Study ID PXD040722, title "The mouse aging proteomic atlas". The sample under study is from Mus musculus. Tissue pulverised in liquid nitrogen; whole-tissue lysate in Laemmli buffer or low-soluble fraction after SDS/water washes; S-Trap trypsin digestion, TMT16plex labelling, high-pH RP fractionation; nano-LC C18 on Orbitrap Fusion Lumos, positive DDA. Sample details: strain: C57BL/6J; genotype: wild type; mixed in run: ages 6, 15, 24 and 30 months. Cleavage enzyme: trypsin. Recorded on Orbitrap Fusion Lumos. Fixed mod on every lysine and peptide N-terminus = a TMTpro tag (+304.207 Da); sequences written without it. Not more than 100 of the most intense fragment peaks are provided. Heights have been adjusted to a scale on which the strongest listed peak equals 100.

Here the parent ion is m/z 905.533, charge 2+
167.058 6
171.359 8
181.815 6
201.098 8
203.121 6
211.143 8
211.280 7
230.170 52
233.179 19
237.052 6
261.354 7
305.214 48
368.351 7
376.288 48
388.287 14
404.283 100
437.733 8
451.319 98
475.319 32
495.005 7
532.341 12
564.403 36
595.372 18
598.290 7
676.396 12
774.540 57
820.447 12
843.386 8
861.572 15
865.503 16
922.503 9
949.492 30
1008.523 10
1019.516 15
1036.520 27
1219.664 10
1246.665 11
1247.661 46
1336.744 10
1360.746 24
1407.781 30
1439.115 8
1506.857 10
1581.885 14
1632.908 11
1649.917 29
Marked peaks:
- y1, 451.319
- y2, 564.403
- y4, 774.540
- y5, 861.572
- b1, 404.283
- b2, 475.319
- b3, 532.341
- b5, 676.396
- b7, 820.447
- b8, 949.492
- b9, 1036.520
- b11, 1246.665
- a1, 376.288
- a9, 1008.523
- internal-PL, 211.143
- intact tag, 305.214
Best candidate: VAGGSGSESPLLK
Chance of being right: 99%
Bonds covered: 9 of 12 | From protein: Phosphatidylserine synthase 2 (Ptdss2, Q9Z1X2) | Position in protein: 8-20